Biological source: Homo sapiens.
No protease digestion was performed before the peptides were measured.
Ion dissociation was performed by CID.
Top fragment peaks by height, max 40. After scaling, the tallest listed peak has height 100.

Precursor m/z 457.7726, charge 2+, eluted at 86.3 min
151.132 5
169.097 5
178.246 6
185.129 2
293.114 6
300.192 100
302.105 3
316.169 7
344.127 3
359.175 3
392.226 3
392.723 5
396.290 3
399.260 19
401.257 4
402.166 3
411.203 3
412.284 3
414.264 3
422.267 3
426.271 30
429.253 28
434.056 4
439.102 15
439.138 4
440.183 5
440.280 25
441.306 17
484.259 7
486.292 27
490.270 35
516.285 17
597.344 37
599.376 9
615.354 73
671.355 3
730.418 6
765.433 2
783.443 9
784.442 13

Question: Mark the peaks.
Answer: y3 +PAL at 300.19, y4 +V at 399.26, y5 +S at 486.29, y6 +I at 599.38, y7 +M at 730.42, b2 +AL at 185.13, b3 +M at 316.17, b4 +I at 429.25, b5 +S at 516.29, b6 +V at 615.35, b8 +PA at 783.44, b6-H2O at 597.34, b8-H2O at 765.43, a4 at 401.26, internal PA at 169.10

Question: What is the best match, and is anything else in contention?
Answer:
  ALMISVPAL: 0.99

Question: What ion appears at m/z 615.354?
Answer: The peak at m/z 615.354 belongs to b6, i.e. the first 6 residues (ALMISV), charge 1+.

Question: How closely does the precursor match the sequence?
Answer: The theoretical value, m/z 457.7726, yields a relative error of 0.0 ppm.